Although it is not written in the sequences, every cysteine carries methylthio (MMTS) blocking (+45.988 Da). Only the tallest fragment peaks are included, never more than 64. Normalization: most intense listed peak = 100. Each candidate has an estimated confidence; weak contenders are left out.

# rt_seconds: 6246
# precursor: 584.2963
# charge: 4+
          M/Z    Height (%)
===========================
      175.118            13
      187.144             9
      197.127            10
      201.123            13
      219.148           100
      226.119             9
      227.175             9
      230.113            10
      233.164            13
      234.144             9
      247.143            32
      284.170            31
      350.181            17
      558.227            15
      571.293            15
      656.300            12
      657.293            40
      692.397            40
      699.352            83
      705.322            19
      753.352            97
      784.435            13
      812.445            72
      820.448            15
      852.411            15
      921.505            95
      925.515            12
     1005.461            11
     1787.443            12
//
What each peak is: int(VP) = 197.127, int(II) = 227.175, y2 = 284.170, b5^2 = 350.181, b4 = 571.293, y6 = 656.300, b5 = 699.352, y13^2 = 705.322, y7 = 753.352, b6 = 812.445, y8 = 852.411, b7 = 925.515
Peptide: WREVQIIFSGHEVPGEGEHK, probability 0.90
Calculated monoisotopic mass: 2333.1553 Da; Matched intensity: 47%; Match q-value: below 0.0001; Protein's organism: Saccharomyces cerevisiae; Observed mass: 2333.156 Da

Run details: The origin of the sample is Saccharomyces cerevisiae. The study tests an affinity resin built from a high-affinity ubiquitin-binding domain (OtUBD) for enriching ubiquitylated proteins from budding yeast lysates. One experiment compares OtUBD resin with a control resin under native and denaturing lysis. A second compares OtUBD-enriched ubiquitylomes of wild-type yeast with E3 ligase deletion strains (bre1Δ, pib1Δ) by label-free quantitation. The sample: material: whole cell lysate, affinity pulldown eluate; medium: YPD; time: mid-exponential phase. The enzyme used for digestion was trypsin. The experiment used Q Exactive as its mass spectrometer.